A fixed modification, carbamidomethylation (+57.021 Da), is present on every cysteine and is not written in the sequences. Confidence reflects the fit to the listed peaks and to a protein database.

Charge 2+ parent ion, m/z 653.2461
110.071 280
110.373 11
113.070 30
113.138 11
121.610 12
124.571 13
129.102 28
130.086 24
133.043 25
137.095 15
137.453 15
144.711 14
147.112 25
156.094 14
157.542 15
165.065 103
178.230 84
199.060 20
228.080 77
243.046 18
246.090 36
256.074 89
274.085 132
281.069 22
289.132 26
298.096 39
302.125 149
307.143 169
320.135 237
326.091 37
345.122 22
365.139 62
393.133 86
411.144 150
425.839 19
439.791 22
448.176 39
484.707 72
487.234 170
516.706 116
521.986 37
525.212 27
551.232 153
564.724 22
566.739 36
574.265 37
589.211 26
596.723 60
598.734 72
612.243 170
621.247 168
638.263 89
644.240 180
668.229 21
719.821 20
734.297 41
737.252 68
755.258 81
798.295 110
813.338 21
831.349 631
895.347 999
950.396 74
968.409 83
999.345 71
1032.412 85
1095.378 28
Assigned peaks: y1+ (147.11); y2+ (307.14); y4+ (551.23); y5+ (638.26); y6+ (798.30); y7+ (895.35); y7++ (448.18); y8+ (1032.41); y8++ (516.71); y9++ (596.72); b2+ (274.09); b3+ (411.14); b5+ (668.23); b6+ (755.26); b8+ (999.35); y1-H2O+ (129.10); y1-NH3+ (130.09); y2-H2O+ (289.13); y4-CH4SO+ (487.23); y5-CH4SO+ (574.27); y6-CH4SO+ (734.30); y7-CH4SO+ (831.35); y8-CH4SO+ (968.41); y8-CH4SO++ (484.71); y9-CH4SO++ (564.72); b2-H2O+ (256.07); b3-H2O+ (393.13); b6-H2O+ (737.25); b9-CH4SO+ (1095.38); a2+ (246.09); prec-CH4SO++ (621.25); prec-H2O++ (644.24); int CH (298.10); int PCS (345.12); int PCSPM[+15.9949] (589.21); imm. H (110.07); imm. C(cam) (133.04)
Proposed peptides:
* [+42.0106]-ACHPCSPM[+15.9949]CK (confidence 75%)
* [+42.0106]-ACHPCSP[+15.9949]MCK (confidence 5%)
Too few site-determining ions to place the modification firmly.
Precursor neutral mass: 1304.478 Da

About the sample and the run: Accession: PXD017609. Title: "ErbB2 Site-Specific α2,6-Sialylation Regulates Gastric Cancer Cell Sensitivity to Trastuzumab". Sample: Homo sapiens. Recorded for this sample: material: ErbB2 immunoprecipitate, gel band. Proteins were subjected to digestion with trypsin. Run on Orbitrap Fusion, fragmented with HCD.